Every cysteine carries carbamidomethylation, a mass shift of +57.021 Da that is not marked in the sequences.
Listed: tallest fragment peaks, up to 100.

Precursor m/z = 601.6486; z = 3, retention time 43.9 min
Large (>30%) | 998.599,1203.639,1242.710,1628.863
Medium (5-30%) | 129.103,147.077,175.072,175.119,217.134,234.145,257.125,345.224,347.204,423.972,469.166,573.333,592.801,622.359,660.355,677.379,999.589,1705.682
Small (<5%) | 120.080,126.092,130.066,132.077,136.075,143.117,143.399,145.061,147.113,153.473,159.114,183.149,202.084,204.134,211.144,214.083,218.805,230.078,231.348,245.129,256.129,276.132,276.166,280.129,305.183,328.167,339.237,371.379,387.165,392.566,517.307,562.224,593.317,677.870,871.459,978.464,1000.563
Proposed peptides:
  SSGSNQPFPIKPLSESK | 90%
Modified residues: none
Molecular formula: C79H127N21O27
Error: +1.6 ppm
Explained intensity: 52%
Bonds covered: 7 of 16
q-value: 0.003
From protein: Palmitoyltransferase ZDHHC20 (ZDHHC20, Q5W0Z9)
Precursor neutral mass: 1801.924 Da
Residues whose order the peaks leave open: G3-Q6, P9-K11, P12-E15
Fragment assignments:
ion	m/z
imm(F)	120.080
y1-H2O	129.103
internal SG	145.061
a2	147.077
y1	147.113
b2	175.072
internal PI-CO	183.149
internal SN	202.084
internal PI	211.144
b3-H2O	214.083
internal PF-CO	217.134
y2	234.145
internal PF	245.129
internal PIK	339.237
internal GSNQ	387.165
y10++	573.333
y6	660.355
y12-NH3++	677.379
y9	998.599
y11	1242.710
y15	1628.863

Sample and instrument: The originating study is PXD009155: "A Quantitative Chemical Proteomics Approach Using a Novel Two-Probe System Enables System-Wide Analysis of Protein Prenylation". The study covers Homo sapiens and Mus musculus. Digestion enzyme: trypsin. Instrument = Q Exactive.